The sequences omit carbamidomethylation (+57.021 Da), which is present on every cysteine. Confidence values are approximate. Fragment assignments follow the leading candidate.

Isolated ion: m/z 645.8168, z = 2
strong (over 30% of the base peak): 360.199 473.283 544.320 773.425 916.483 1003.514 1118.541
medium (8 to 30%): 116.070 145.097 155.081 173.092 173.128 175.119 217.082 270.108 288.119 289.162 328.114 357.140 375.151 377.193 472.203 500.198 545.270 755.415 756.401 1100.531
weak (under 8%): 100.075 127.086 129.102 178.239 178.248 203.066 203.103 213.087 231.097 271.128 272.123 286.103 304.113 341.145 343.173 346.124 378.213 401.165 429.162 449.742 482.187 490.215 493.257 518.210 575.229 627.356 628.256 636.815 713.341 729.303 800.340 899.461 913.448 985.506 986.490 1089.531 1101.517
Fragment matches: 145.10 a2; 155.08 b2-H2O; 173.09 b2; 175.12 y1; 203.07 int(DS); 203.10 int(SE[Methyl]-CO); 213.09 int(SE[Methyl]-H2O); 217.08 int(TD); 231.10 int(SE[Methyl]); 270.11 b3-H2O; 272.12 int(E[Methyl]Q); 286.10 int(TDS-H2O); 288.12 b3; 289.16 y2; 304.11 int(TDS); 328.11 int(DSE[Methyl]-H2O); 343.17 y3-NH3; 346.12 int(DSE[Methyl]); 357.14 b4-H2O; 360.20 y3; 375.15 b4; 378.21 y7-H2O 2+; 449.74 y8-H2O 2+; 473.28 y4; 490.22 a5; 493.26 y9-H2O 2+; 500.20 b5-H2O; 518.21 b5; 544.32 y5; 627.36 y6-H2O; 628.26 b6-H2O; 636.82 p-H2O 2+; 729.30 b7-H2O; 755.42 y7-H2O; 756.40 y7-NH3; 773.43 y7; 800.34 b8-H2O; 899.46 y8-NH3; 916.48 y8; 985.51 y9-H2O; 986.49 y9-NH3; 1003.51 y9; 1100.53 y10-H2O; 1101.52 y10-NH3; 1118.54 y10
Potential peptides: {"ATDSE[Methyl]QTAIANR": 0.90}
PTMs: methylation on E5
Elemental formula: C51H87N17O22
Calculated mass: 1289.6212 Da
Stretches of unproven order: A1-T2, Q6-T7

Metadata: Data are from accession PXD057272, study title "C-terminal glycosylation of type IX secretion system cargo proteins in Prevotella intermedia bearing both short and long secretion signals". The sample is from Prevotella intermedia ATCC 25611 = DSM 20706. Proteins were digested with trypsin. Mass spectrometer: Orbitrap Fusion Lumos. Fragmentation method: HCD.